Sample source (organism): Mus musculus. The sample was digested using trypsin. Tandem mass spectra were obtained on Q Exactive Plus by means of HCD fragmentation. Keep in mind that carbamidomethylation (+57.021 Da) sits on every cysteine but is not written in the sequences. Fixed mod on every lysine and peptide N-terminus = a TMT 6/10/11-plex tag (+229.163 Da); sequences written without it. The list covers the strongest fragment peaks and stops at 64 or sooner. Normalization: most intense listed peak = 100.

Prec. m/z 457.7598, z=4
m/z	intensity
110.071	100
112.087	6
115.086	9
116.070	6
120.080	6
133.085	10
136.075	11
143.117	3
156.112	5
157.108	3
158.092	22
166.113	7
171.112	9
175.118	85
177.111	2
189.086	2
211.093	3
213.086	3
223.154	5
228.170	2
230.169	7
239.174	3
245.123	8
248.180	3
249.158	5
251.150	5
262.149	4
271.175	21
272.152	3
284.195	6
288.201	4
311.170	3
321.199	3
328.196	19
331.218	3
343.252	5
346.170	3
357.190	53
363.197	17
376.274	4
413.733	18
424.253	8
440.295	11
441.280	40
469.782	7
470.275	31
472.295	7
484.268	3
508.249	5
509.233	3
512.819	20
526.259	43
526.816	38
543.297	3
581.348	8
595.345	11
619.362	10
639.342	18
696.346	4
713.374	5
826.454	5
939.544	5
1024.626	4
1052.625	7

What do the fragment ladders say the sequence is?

Precursor m/z = 457.7598, charge = 4+, neutral mass = 1827.010 Da.

y series from the C-terminal end, starting value H2O + H+ (19.018):
y1 175.118: +156.100 = R
y2 262.149: +87.031 = S
y3 363.197: +101.048 = T
y4 526.259: +163.062 = Y
y5 639.342: +113.083 = L/I
Step from the final y ion to the whole peptide (MH+): 1188.68 = unidentified residues

b series, N-terminal end first, starting from the mass of a proton (1.007):
b? 713.374: +712.367 = unidentified residues
b? 826.454: +113.080 = L/I
b? 939.544: +113.090 = L/I
b? 1052.625: +113.081 = L/I

From b 1052.625, y 639.342 and the neutral mass: 137.06 = H

From these steps alone: [712.367 Da]LLLHLYTSR. Leu and Ile weigh the same, so both are written L.

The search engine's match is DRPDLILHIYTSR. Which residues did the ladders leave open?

Gap 712.367 -> [+229.1629]-DRPD (712.371)
The whole peptide comes to 1827.021 Da, against 1827.010 measured.

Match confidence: 0.99
What each peak is: 175.118 [y1 +R], 262.149 [y2 +S], 363.197 [y3 +T], 526.259 [y4 +Y], 639.342 [y5 +I], 251.150 [b2 2+ +DR], 713.374 [b4 +PD], 357.190 [b4 2+], 826.454 [b5 +L], 413.733 [b5 2+], 939.544 [b6 +I], 470.275 [b6 2+], 1052.625 [b7 +L], 526.816 [b7 2+], 595.345 [b8 2+ +H], 157.108 [y1-H2O], 158.092 [y1-NH3], 245.123 [y2-NH3], 346.170 [y3-NH3], 508.249 [y4-H2O], 509.233 [y4-NH3], 311.170 [y5-H2O 2+], 484.268 [b2-NH3], 696.346 [b4-NH3], 1024.626 [a7], 189.086 [int. TS], 213.086 [int. PD], 110.071 [H immonium], 112.087 [R-NH3 immonium], 136.075 [Y immonium], 230.169 [intact tag]